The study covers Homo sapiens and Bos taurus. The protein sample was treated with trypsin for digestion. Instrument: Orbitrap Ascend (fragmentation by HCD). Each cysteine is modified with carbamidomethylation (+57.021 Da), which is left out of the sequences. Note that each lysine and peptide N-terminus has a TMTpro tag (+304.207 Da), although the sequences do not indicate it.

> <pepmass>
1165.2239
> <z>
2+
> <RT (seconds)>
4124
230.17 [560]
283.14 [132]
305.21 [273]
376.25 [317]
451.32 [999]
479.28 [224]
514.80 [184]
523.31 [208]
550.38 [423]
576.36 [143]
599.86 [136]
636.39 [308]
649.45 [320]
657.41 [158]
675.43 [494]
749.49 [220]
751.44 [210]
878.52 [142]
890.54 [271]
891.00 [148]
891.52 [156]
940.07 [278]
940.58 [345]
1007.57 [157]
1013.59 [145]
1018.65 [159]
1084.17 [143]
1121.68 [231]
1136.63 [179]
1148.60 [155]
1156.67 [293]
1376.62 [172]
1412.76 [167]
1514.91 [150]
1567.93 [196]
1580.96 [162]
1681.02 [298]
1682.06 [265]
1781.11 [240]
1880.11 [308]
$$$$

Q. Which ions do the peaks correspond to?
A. 451.32 (y1+ +K), 550.38 (y2+ +V), 649.45 (y3+ +V), 1580.96 (y8+), 376.25 (b1+ +A), 523.31 (b2+ +F), 636.39 (b3+ +L), 749.49 (b4+ +I), 878.52 (b5+ +E), 1007.57 (b6+ +E), 1567.93 (b8+ +QK), 1681.02 (b9+ +I), 890.54 (b10++ +V), 940.07 (b11++ +V), 305.21 (whole tag)

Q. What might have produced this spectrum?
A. AFLIEEQKIVVK - 99%

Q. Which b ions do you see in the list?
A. b1, b2, b3, b4, b5, b6, b8, b9, b10 and b11.